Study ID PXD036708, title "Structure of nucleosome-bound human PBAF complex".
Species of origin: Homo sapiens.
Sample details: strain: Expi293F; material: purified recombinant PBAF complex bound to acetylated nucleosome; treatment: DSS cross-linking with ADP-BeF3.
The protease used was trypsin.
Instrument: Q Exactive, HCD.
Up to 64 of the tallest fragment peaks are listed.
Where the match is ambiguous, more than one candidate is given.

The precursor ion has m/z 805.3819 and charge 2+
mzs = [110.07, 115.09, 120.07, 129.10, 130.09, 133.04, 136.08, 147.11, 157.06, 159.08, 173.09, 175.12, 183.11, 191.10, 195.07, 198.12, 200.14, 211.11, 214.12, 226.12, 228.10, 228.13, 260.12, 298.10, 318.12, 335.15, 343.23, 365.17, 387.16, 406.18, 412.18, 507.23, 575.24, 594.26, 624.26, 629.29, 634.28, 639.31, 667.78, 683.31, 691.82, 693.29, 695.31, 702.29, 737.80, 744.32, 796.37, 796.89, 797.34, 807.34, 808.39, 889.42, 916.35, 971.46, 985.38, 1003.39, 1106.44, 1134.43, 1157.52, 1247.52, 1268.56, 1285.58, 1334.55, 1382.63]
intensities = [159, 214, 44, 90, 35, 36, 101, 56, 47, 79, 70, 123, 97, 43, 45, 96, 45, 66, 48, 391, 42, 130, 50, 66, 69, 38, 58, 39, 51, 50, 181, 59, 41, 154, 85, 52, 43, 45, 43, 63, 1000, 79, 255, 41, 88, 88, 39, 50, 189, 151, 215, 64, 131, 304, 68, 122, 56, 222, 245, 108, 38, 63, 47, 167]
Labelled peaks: y1 +R 175.12, y2 +C(cam) 335.15, y3 +A 406.18, y4 +T 507.23, y5 +S 594.26, y6 +T 695.31, y7 +L 808.39, y8 +Y 971.46, y9 +E(cam) 1157.52, y10 +Q 1285.58, y11 +P 1382.63, y11^2 691.82, b2 +LN 228.13, b5 +PQE(cam) 639.31, y2-17 318.12, y10-17 1268.56, y11-17^2 683.31, b2-17 211.11, a2 200.14, parent-18^2 796.37, internal-TA 173.09, internal-PQ-28 198.12, internal-PQ 226.12, internal-STA 260.12, internal-PQE(cam) 412.18, internal-PQE(cam)Y 575.24, immonium C(cam) 133.04, immonium Y 136.08
Ranked matches:
1) LNPQE(cam)YLTSTAC(cam)R | probable, 90%
PTMs: carbamidomethylation on E5 and carbamidomethylation on C12 | Molecular formula: C67H108N20O24S | Monoisotopic mass: 1608.7566 Da | Bond coverage: 11 of 12 | Observed mass: 1608.749 Da